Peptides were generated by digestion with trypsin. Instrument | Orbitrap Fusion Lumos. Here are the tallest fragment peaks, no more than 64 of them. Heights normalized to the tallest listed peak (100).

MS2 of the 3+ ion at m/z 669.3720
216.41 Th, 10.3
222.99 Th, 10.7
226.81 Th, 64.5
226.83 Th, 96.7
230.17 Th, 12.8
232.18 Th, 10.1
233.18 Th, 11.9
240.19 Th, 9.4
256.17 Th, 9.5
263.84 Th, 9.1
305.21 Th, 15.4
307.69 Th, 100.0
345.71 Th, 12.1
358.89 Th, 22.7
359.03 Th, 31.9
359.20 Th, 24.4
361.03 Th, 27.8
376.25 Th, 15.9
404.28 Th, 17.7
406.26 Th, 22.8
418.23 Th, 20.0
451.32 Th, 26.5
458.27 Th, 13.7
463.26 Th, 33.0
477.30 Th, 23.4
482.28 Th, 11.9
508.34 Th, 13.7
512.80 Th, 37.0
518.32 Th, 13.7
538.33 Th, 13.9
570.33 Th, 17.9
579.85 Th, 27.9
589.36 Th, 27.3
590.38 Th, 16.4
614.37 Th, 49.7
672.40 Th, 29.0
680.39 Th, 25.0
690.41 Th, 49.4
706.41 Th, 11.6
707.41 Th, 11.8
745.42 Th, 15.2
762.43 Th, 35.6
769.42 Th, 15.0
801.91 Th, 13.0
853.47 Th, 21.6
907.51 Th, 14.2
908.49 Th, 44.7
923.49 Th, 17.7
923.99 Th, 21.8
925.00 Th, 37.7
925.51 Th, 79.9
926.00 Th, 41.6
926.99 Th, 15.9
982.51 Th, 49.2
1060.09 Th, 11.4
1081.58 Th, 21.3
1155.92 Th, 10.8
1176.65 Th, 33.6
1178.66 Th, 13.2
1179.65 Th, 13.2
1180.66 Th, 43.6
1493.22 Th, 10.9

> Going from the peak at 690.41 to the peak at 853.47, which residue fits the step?
The difference is 163.06, which corresponds to tyrosine (Y), residue mass 163.06.

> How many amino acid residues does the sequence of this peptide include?
It has 16 residues.

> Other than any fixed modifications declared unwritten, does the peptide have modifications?
Yes. Reportable: a TMTpro tag on the N-terminus and deamidation on Q7.

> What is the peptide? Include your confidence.
* (tmtpro)-VGGATYQ(deam)VPVDVRPSR	99%

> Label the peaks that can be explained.
307.69 y5++
925.51 y8
614.37 y5
690.41 b5
982.51 b7
908.49 y8-NH3
512.80 y9++
463.26 y8++
672.40 b5-H2O
589.36 b4
359.20 y3
853.47 b6
1081.58 b8
404.28 b1
305.21 cleaved tag
907.51 y8-H2O
518.32 b3
801.91 y15++
256.17 VR internal

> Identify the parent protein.
Small ribosomal subunit protein uS7 (rpsG, Q6MJ12), residues 81 to 96.

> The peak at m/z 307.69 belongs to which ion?
The ion y5++ gives the peak at m/z 307.69; it corresponds to the last 5 residues (VRPSR), charge 2+.

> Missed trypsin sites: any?
No missed sites.

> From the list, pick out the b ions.
b1, b3, b4, b5, b6, b7 and b8.